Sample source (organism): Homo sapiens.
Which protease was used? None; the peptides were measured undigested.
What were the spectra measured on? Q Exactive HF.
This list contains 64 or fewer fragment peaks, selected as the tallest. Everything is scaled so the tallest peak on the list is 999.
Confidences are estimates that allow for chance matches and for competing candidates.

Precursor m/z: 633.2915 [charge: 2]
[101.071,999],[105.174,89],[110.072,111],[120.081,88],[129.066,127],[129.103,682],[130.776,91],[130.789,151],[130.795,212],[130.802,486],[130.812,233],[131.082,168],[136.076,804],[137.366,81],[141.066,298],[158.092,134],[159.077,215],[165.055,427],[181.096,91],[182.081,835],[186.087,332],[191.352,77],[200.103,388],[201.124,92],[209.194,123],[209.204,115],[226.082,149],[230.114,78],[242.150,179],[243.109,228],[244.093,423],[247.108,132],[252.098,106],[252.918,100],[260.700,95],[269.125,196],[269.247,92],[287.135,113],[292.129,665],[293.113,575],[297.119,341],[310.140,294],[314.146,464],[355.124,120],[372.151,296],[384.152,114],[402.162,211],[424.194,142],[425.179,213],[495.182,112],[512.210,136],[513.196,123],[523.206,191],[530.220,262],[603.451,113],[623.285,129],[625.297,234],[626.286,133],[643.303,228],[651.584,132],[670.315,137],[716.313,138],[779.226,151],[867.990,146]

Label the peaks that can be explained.
  101.071 immonium Q
  182.081 y1
  136.076 immonium Y
  292.129 y2-H2O
  293.113 y2-NH3
  314.146 QNA internal
  141.066 b2-H2O
  372.151 QDQ internal
  310.140 y2
  530.220 b5
  625.297 b6-H2O
  643.303 b6
  159.077 b2
  402.162 b4
  269.125 b3-H2O
  131.082 a2
  512.210 b5-H2O
  513.196 b5-NH3
  384.152 b4-H2O
  287.135 b3

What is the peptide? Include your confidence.
GTQDQIQNAQY 0.99

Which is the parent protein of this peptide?
Heterogeneous nuclear ribonucleoprotein K (HNRNPK, P61978), residues 439 to 449.